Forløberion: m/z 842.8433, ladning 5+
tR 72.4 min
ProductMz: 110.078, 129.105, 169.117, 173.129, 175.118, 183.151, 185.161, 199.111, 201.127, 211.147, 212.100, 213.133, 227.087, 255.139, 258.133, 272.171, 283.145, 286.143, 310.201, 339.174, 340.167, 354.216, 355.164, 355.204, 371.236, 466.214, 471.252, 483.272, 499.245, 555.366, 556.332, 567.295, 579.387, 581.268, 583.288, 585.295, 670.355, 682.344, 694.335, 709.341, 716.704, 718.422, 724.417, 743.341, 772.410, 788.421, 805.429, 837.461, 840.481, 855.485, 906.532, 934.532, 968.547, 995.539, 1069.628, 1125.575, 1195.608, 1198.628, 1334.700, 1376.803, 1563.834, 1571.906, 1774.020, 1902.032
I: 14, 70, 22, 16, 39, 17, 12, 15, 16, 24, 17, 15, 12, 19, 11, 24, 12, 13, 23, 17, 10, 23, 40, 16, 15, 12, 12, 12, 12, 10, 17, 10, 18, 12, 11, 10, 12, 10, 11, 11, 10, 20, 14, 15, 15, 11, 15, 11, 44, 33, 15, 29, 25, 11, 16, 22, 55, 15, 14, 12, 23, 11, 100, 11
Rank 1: LKPEQPEKPAFTPNASEEDLSQPLVIRPEEPLQMPVR [tentative, 60%]
Annotation: {"1774.020": "y15", "1195.608": "y10", "840.481": "y7", "175.118": "y1", "354.216": "y3-17", "1563.834": "y13", "371.236": "y3", "1334.700": "y11-17", "670.355": "internal-PEKPAF", "1902.032": "y16", "694.335": "internal-PEEPLQ", "567.295": "internal-PLQMP"}

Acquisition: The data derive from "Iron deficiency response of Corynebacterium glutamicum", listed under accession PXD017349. The sample was taken from Corynebacterium glutamicum ATCC 13032. Sample details: strain: ATCC 13032; genotype: wild type; material: cells; medium: glucose minimal medium; time: late exponential phase; treatment: regular iron; dose: 36 µM iron. Digestion of the proteins employed trypsin. Which instrument? TripleTOF 6600.